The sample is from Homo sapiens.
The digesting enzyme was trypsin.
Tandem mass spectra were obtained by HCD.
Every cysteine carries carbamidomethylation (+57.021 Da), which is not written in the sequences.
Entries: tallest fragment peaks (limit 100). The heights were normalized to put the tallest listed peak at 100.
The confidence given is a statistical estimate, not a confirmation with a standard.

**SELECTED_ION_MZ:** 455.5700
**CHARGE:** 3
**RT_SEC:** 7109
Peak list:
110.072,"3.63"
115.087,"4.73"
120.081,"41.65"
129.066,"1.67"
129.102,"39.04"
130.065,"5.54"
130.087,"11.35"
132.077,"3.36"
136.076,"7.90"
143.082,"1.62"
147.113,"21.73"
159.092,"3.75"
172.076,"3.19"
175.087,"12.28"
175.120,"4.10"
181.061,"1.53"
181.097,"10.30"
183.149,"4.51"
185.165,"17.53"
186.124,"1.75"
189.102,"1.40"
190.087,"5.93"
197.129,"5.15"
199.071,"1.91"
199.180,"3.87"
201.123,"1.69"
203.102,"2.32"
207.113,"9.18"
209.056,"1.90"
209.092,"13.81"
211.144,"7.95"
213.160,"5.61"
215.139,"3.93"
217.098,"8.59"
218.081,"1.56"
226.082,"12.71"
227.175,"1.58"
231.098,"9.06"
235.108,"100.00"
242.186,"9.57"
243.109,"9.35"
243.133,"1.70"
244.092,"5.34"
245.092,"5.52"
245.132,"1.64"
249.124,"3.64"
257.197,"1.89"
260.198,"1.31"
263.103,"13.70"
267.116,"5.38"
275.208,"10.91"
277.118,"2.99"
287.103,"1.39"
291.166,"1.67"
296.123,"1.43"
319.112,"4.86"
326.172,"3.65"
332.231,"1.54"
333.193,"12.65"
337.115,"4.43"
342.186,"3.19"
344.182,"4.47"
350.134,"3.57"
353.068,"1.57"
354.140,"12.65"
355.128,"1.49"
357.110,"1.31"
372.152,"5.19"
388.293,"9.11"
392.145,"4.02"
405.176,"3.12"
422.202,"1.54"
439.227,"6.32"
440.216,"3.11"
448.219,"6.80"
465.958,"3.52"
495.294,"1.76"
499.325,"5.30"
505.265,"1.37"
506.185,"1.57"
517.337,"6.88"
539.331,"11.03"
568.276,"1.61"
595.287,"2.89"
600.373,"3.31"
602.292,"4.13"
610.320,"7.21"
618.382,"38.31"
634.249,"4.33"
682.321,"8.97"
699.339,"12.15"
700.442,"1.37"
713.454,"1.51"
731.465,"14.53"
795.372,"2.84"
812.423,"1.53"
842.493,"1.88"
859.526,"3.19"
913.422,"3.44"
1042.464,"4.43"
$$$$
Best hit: DFENQITELKK (90%)
Mods: none
Formula: C60H97N15O21
Share of listed intensity explained: 60%
Bonds covered: 9 of 10
Organism: Homo sapiens
Explained peaks: 147.113 y1, 275.208 y2, 388.293 y3, 517.337 y4, 618.382 y5, 731.465 y6, 859.526 y7, 263.103 b2, 392.145 b3, 506.185 b4, 634.249 b5, 129.102 y1-H2O, 130.087 y1-NH3, 257.197 y2-H2O, 499.325 y4-H2O, 600.373 y5-H2O, 713.454 y6-H2O, 842.493 y7-NH3, 245.092 b2-H2O, 235.108 a2, 197.129 int(IT-H2O), 203.102 int(TE-CO), 215.139 int(IT), 226.082 int(EN-H2O), 231.098 int(TE), 242.186 int(LK), 243.109 int(NQ), 243.133 int(EL), 244.092 int(EN), 249.124 int(FE-CO), 277.118 int(FE), 326.172 int(ITE-H2O), 344.182 int(ITE), 354.140 int(ENQ-H2O), 372.152 int(ENQ), 120.081 imm F